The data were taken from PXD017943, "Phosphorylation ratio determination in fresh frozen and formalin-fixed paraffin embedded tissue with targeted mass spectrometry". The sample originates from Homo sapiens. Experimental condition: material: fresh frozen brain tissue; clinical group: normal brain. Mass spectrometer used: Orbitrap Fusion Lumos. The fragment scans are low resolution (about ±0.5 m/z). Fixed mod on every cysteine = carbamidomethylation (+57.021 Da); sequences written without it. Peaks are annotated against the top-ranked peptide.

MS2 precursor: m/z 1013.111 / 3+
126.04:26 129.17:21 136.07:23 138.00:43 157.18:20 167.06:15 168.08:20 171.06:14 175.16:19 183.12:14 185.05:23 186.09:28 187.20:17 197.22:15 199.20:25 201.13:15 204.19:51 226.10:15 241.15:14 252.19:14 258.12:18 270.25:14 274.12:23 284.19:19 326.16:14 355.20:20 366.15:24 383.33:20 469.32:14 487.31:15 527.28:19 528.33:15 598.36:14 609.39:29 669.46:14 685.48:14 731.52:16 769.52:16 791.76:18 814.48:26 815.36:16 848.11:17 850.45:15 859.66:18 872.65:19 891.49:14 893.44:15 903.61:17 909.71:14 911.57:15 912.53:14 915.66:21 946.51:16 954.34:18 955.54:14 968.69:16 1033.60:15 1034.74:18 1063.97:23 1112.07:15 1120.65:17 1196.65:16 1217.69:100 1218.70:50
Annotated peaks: 175.16 is y1, 469.32 is y3, 598.36 is y4, 859.66 is y7, 946.51 is y8, 1033.60 is y9, 1120.65 is y10, 1217.69 is y11, 609.39 is y11^2, 872.65 is y16^2, 1063.97 is y20^2, 185.05 is b2, 731.52 is b8, 814.48 is b9-98, 1196.65 is b13-98, 954.34 is b20-98^2, 157.18 is a2 or y1-18, 815.36 is b9-98+i
Sequence: AIGSGESET[+79.9663]PPSTPTAQEPSSSGGFEFFR (unlikely); or AIGSGESETPPST[+79.9663]PTAQEPSSSGGFEFFR (unlikely); or AIGSGESETPPS[+79.9663]TPTAQEPSSSGGFEFFR (unlikely); or AIGSGES[+79.9663]ETPPSTPTAQEPSSSGGFEFFR (unlikely)
Localization is not certain.
Species: Homo sapiens
Precursor neutral mass: 3036.311 Da